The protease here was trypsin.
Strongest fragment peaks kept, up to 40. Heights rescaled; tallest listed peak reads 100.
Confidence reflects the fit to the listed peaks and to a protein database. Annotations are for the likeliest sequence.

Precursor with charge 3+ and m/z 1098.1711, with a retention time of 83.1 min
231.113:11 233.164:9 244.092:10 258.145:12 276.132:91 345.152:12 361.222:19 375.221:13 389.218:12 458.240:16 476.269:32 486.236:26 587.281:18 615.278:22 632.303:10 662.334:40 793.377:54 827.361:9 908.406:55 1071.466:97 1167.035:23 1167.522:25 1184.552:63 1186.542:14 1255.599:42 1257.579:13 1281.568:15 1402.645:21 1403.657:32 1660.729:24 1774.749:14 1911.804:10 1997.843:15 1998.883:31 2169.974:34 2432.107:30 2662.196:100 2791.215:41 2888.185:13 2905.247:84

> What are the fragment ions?
mz,ion
1071.466,y9
276.132,b3
1184.552,y10
908.406,y8
793.377,y7
1255.599,y11
662.334,y6
1403.657,y12 M+1
476.269,y4
1998.883,y17
486.236,b5-17
1167.522,y10-17
615.278,b6-17
1402.645,y12
361.222,a4
1774.749,y15
375.221,y3
258.145,y2-18
389.218,b4
632.303,b6
244.092,internal NE

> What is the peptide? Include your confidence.
AGFLNETEVYAVSHDEQFALYDMGETVEK
Probability correct: 0.99